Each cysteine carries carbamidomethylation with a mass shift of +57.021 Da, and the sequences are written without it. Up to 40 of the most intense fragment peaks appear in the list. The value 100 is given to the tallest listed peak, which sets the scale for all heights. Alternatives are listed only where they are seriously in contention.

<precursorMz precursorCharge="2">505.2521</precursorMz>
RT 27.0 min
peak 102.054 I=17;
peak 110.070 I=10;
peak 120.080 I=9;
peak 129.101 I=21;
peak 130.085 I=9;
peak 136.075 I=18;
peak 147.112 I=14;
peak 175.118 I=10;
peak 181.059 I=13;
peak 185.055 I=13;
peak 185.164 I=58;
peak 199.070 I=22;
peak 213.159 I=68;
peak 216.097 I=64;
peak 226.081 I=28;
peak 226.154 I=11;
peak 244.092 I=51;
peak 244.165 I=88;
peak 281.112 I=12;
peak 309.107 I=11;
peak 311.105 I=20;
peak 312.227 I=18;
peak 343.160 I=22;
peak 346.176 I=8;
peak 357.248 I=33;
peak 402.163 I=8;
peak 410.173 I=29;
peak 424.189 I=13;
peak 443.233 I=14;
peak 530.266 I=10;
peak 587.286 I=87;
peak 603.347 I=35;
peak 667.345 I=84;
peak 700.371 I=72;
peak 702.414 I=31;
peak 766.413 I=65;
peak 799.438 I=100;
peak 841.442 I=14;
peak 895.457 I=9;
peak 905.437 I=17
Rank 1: NEVYM(ox)LPK
Chance of being right: 0.99
Modified residues: oxidation on M5; Calculated mass: 1008.4950 Da; Precursor error: -5.3 ppm; Share of listed intensity explained: 52%; Bond coverage: 6 of 7; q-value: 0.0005; Residues whose order the peaks leave open: Y4-M5
Fragment annotation: 244.165 [y2], 667.345 [y5], 766.413 [y6], 216.097 [a2], 244.092 [b2], 603.347 [y5-CH4SO], 357.248 [y3], 702.414 [y6-CH4SO], 410.173 [int VYM(ox)], 226.081 [b2-H2O], 343.160 [b3], 129.101 [y1-H2O], 136.075 [Y immonium], 102.054 [E immonium], 147.112 [y1], 424.189 [int YM(ox)L], 226.154 [y2-H2O], 130.085 [y1-NH3], 895.457 [y7]

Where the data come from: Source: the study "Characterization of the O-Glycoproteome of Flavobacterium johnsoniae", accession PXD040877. The biological material was derived from Flavobacterium johnsoniae UW101. Experimental condition: strain: UW101; material: soluble fraction; extract: SDS-PAGE gel bands, trypsin digest. Protein cleavage by trypsin. The measurements were made on Orbitrap Fusion Lumos.